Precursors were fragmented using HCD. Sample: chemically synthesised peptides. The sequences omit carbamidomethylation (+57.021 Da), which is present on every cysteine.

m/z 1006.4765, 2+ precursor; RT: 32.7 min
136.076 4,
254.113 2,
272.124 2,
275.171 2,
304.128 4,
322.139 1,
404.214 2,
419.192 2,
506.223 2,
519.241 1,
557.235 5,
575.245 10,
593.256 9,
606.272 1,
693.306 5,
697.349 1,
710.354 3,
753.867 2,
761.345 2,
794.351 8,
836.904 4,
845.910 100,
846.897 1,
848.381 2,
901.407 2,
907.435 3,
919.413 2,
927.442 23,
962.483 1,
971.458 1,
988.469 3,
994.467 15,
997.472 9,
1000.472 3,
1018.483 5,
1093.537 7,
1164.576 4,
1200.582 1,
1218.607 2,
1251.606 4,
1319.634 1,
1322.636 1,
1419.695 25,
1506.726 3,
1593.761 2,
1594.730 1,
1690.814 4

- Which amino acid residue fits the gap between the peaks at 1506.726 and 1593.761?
  The gap comes to 87.035. The residue that fits is serine (S), residue mass 87.032.

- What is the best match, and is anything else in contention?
  ASYPSSPASAVSLTSSDEGAK (very strong, 99%)

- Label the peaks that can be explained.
  275.17 y3; 404.21 y4; 519.24 y5; 606.27 y6; 693.31 y7; 794.35 y8; 907.44 y9; 994.47 y10; 1093.54 y11; 1164.58 y12; 1251.61 y13; 1322.64 y14; 1419.70 y15; 710.35 y15++; 1506.73 y16; 753.87 y16++; 1593.76 y17; 1690.81 y18; 845.91 y18++; 927.44 y19++; 322.14 b3; 419.19 b4; 506.22 b5; 593.26 b6; 761.35 b8; 848.38 b9; 919.41 b10; 1018.48 b11; 1218.61 b13; 836.90 y18-H2O++; 304.13 b3-H2O; 575.25 b6-H2O; 901.41 b10-H2O; 1000.47 b11-H2O; 1200.58 b13-H2O; 997.47 precursor-H2O++; 254.11 internal PSS-H2O; 272.12 internal PSS; 136.08 imm(Y)

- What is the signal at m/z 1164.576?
  Ion y12 is the peak at m/z 1164.576: the last 12 residues (AVSLTSSDEGAK), charge 1+.